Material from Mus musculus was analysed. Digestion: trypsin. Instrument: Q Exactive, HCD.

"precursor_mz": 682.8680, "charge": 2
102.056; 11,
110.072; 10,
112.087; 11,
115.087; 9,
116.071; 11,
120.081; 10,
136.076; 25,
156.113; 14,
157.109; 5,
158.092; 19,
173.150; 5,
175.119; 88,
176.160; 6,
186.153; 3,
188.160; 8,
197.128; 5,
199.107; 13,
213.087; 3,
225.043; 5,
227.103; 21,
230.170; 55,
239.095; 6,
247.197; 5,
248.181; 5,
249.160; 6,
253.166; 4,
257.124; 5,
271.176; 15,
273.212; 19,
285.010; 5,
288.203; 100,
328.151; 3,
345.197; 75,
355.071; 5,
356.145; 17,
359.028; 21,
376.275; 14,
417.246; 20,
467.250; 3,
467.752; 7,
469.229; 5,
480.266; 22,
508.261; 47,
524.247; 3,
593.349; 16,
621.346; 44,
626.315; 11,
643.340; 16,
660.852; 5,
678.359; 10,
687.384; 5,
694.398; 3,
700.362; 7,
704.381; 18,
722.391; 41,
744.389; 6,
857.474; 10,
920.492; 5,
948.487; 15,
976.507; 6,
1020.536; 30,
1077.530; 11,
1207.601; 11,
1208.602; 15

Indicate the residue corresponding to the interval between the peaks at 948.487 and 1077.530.
The difference is 129.043, which corresponds to glutamate (E), residue mass 129.043.

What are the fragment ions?
102.056 (imm E) | 112.087 (imm R-NH3) | 136.076 (imm Y) | 157.109 (y1-H2O) | 158.092 (y1-NH3) | 175.119 (y1) | 199.107 (int(TP)) | 227.103 (int(PE)) | 230.170 (whole tag) | 271.176 (y2-NH3) | 288.203 (y2) | 328.151 (int(TPE)) | 345.197 (b1) | 356.145 (int(PEE)) | 417.246 (y3) | 469.229 (int(PEEL)) | 480.266 (a2) | 508.261 (b2) | 593.349 (a3) | 621.346 (b3) | 626.315 (y5-NH3) | 643.340 (y5) | 694.398 (a4) | 704.381 (b4-H2O) | 722.391 (b4) | 744.389 (y6) | 857.474 (y7) | 920.492 (a6) | 948.487 (b6) | 1020.536 (y8) | 1077.530 (b7)

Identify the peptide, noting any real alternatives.
[+229.1629]-N[+0.9840]YITPEELR
Reliability: high
Close rivals: n/a

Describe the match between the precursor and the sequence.
Computed m/z 682.8666, giving +2.1 ppm error.

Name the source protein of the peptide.
Alpha-actinin-3 (Actn3, O88990), residues 849 to 857.

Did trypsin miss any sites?
The peptide contains none.